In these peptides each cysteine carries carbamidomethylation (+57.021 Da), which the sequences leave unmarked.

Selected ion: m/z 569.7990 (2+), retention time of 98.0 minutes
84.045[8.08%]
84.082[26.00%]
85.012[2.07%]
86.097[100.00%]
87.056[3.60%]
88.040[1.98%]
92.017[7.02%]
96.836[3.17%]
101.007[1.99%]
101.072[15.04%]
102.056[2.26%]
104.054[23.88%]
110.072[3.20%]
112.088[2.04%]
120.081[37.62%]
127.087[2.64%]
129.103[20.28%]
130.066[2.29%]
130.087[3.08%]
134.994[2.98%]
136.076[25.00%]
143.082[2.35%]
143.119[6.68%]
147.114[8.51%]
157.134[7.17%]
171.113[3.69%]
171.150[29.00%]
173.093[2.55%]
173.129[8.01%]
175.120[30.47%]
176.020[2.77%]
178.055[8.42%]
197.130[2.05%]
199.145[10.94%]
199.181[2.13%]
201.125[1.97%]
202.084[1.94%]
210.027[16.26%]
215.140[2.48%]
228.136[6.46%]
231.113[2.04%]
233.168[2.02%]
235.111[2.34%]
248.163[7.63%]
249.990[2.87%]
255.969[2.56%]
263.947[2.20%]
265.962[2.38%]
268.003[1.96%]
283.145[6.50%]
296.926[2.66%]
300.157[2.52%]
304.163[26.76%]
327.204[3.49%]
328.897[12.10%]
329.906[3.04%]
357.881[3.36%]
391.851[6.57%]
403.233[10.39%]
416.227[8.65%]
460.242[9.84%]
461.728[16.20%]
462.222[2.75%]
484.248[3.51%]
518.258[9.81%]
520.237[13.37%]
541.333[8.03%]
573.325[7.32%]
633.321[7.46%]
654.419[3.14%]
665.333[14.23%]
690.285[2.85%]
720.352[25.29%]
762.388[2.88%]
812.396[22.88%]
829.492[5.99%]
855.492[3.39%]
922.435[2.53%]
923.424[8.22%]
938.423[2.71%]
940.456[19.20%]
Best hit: VVQFFDIDR (prob. 99%)
Calculated mass: 1137.5819 Da | Precursor error: +1.4 ppm | Matched intensity: 46% | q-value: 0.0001 | Measured neutral mass: 1137.583 Da | Order taken from the database: I7-D8
Annotated peaks: 175.120 (y1+), 403.233 (y3+), 518.258 (y4+), 665.333 (y5+), 812.396 (y6+), 940.456 (y7+), 199.145 (b2+), 327.204 (b3+), 923.424 (y7-NH3+), 461.728 (y7-H2O++), 462.222 (y7-NH3++), 171.150 (a2+), 228.136 (VQ internal), 84.045 (immonium Q-NH3), 86.097 (immonium L/I), 88.040 (immonium D), 101.072 (immonium Q), 112.088 (immonium R-NH3), 120.081 (immonium F)

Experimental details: Protein cleavage by trypsin. The peptides were measured on Q Exactive.